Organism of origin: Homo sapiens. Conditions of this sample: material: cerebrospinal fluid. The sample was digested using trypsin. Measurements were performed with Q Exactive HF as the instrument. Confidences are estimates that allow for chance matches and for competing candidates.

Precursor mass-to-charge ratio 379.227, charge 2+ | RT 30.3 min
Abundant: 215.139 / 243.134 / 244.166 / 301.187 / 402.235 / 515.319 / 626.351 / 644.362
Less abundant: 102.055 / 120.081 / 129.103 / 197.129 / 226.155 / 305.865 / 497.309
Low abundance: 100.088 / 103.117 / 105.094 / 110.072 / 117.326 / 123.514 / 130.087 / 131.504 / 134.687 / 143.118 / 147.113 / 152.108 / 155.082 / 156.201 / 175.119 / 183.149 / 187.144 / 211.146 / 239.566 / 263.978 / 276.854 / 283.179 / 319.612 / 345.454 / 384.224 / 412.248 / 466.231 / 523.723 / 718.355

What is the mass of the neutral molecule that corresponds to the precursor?
In daltons, 756.439, from (m/z − 1.00728) × 2.

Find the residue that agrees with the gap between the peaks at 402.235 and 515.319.
Here the gap is 113.084, a match for leucine or isoleucine (L/I) with its residue mass of 113.084.

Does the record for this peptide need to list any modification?
No, none.

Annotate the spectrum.
147.11 [y1], 244.17 [y2], 301.19 [y3], 402.24 [y4], 515.32 [y5], 644.36 [y6], 243.13 [b2], 129.10 [y1-H2O], 130.09 [y1-NH3], 226.16 [y2-H2O], 283.18 [y3-H2O], 384.22 [y4-H2O], 497.31 [y5-H2O], 626.35 [y6-H2O], 215.14 [a2], 155.08 [internal-GP], 102.06 [immonium E]

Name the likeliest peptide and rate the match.
1. LELTGPK, probability 0.99

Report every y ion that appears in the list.
y1, y2, y3, y4, y5 and y6.

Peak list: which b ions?
b2.

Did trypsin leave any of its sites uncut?
None present.